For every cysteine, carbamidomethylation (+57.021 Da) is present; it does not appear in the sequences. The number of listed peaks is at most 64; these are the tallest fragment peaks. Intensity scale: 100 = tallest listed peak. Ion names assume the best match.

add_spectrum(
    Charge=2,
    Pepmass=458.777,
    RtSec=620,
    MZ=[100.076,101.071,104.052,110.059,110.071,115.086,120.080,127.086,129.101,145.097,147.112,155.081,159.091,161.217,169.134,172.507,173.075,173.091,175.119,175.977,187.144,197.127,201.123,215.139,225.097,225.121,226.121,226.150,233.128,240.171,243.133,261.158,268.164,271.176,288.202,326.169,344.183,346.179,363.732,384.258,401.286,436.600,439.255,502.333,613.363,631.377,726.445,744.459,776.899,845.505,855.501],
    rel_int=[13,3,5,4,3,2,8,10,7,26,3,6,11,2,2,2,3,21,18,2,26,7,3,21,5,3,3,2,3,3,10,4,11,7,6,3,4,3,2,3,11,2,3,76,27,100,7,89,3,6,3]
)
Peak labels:
y1 147.11
y3 261.16
y5 502.33
y6 631.38
y7 744.46
y8 845.51
b2 173.09
y1-18 129.10
y6-18 613.36
y7-18 726.45
y7-18(2+) 363.73
b2-18 155.08
b3-18 268.16
a2 145.10
internal-TI-28 187.14
internal-TI-18 197.13
internal-TI 215.14
internal-IE-18 225.12
internal-IE 243.13
internal-TIE-18 326.17
internal-TIE 344.18
Sequence: ATIEKLGGK
P(correct): 99%
Alternatives: none
Bond coverage: 6 of 8; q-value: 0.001; Measured neutral mass: 915.539 Da; Stretches of unproven order: K5-L6

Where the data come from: Conditions of this sample: material: cells. Peptides were generated by digestion with trypsin. Spectrometer: Orbitrap Fusion Lumos.